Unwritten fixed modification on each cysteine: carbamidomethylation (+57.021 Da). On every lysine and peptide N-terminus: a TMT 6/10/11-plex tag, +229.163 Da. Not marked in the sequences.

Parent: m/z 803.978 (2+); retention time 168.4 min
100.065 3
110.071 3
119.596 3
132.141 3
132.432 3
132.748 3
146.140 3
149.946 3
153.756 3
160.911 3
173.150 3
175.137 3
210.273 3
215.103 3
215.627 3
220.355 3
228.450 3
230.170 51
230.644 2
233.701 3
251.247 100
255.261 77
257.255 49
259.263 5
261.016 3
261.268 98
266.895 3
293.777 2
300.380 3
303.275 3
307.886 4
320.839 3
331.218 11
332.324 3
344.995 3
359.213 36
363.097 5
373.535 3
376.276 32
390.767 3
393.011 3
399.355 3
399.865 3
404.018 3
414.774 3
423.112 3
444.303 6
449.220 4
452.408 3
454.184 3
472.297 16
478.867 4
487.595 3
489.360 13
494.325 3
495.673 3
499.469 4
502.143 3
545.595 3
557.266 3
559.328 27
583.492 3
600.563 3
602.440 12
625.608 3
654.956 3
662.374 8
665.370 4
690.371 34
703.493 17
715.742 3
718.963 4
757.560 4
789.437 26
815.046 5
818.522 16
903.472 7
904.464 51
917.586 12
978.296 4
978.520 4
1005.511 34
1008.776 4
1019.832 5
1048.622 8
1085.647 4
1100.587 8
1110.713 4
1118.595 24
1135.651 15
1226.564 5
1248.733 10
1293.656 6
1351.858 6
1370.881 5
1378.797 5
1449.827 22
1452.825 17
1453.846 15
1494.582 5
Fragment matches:
230.170,cleaved tag
331.218,a(1)
359.213,b(1)
376.276,y(1)
444.303,a(2)
472.297,b(2)
489.360,y(2)
559.328,b(3)
602.440,y(3)
662.374,a(4)
690.371,b(4)
703.493,y(4)
789.437,b(5)
818.522,y(5)
904.464,b(6)
917.586,y(6)
1005.511,b(7)
1048.622,y(7)
1100.587,b(8)-H2O
1118.595,b(8)
1135.651,y(8)
1248.733,y(9)
Sequences that fit:
1) EISMVDTLLK (prob. 0.99)
PTMs: only the fixed ones
Molecular formula: C66[13C]8H129N13[15N]2O21S
Intensity explained: 43%
Protein: Uncharacterized protein (MGAL_10B005399, A0A8B6FD06)
Protein positions: 410-419
Residues whose order the peaks leave open: none

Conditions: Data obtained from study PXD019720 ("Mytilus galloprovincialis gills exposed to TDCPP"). Species of origin: Mytilus galloprovincialis. Sample conditions: run type: fraction series; material: gills; mixed conditions: control, solvent control (acetone) and TDCPP 10 µg/L at 7 and 28 days; extract: high pH reversed-phase peptide fraction; fraction: fraction 5. Protease used: trypsin. The instrument was LTQ Orbitrap Elite.